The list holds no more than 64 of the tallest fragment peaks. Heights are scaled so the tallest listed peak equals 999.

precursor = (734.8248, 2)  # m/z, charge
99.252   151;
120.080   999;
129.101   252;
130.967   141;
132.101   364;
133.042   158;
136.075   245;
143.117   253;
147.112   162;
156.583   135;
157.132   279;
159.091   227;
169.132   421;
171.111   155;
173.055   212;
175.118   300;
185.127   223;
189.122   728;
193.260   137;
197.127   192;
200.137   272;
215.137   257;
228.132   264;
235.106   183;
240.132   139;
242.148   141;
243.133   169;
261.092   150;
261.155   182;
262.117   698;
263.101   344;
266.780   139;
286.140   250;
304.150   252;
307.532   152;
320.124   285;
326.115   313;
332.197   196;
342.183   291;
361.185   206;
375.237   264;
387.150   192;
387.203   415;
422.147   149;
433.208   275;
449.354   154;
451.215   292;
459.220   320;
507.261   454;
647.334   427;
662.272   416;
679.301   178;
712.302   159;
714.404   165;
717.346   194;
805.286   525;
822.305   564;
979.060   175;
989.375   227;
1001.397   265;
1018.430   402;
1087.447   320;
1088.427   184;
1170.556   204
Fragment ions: 132.10 y1 +L, 189.12 y2 +G, 304.15 y3 +D, 451.22 y4 +F, 647.33 y6 +PV, 262.12 b2 +FN, 361.19 b3 +V, 662.27 b6 +GED, 822.31 b7 +C(+57.02), 1018.43 b9 +PV, 171.11 y2-18, 286.14 y3-18, 433.21 y4-18, 805.29 b7-17, 1001.40 b9-17, 320.12 int FDG, 459.22 int PVFD, 120.08 immonium F, 133.04 immonium C(cam)
Candidate peptides:
- FNVGEDC(+57.02)PVFDGL (99%)
PTMs: carbamidomethylation on C7
Calculated monoisotopic mass: 1467.6340 Da
Precursor error: +0.7 ppm
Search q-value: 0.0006
Precursor neutral mass: 1467.635 Da
Specificity: one end was not made by the enzyme
Order taken from the database: F1-N2, G4-D6, P8-V9

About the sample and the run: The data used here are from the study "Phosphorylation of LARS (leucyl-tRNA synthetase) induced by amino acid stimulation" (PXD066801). Taxon: Homo sapiens. The study asks which post-translational modifications leucyl-tRNA synthetase (LARS) acquires when cells are stimulated with amino acids, linked to its lysosomal, mTORC1-activating role. FLAG-tagged LARS expressed in HEK293T cells was affinity-purified after 24 h amino acid starvation or after 1 h amino acid restimulation, and the LARS gel band was analysed for phosphorylation. enzyme=trypsin. Measured on Orbitrap Eclipse.